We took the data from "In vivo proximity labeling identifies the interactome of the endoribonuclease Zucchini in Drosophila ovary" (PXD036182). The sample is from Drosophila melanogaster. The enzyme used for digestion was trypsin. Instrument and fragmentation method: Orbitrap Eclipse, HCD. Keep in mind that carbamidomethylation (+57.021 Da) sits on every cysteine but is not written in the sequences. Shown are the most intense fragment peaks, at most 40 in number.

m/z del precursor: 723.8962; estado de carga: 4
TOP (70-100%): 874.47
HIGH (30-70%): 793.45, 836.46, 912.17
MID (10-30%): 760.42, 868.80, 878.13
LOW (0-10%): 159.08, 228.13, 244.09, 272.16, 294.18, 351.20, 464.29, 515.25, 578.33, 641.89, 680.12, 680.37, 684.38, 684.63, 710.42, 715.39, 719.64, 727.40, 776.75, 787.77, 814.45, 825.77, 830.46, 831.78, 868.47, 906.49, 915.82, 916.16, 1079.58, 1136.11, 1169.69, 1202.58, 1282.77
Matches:
1) SAINEVVTRECTIHLAKRVHNIGFK 99%
Elemental formula: C126H210N40O36S | Theoretical neutral mass: 2891.5552 Da | Precursor error: +0.2 ppm | Backbone bonds with an ion: 15 of 24 | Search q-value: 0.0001 | From protein: Large ribosomal subunit protein eL31 (RpL31, Q9V597) | Protein's organism: Drosophila melanogaster | Observed mass: 2891.556 Da | Residues the ladder does not order: S1-A2, T8-I13, A16-V19
Identified fragments: {"b2": 159.08, "internal-IN": 228.13, "internal-NE": 244.09, "b3": 272.16, "y2": 294.18, "y3": 351.20, "y4": 464.29, "b5": 515.25, "y5": 578.33, "y11^2": 641.89, "y23^4": 684.38, "y23^4 M+1": 684.63, "y12^2": 710.42, "y6": 715.39, "parent-NH3^4": 719.64, "y18^3": 727.40, "y19^3": 760.42, "y20^3": 793.45, "y21^3": 836.46, "y22^3": 874.47, "y23^3": 912.17, "b24^3": 916.16, "y10": 1169.69, "y11": 1282.77}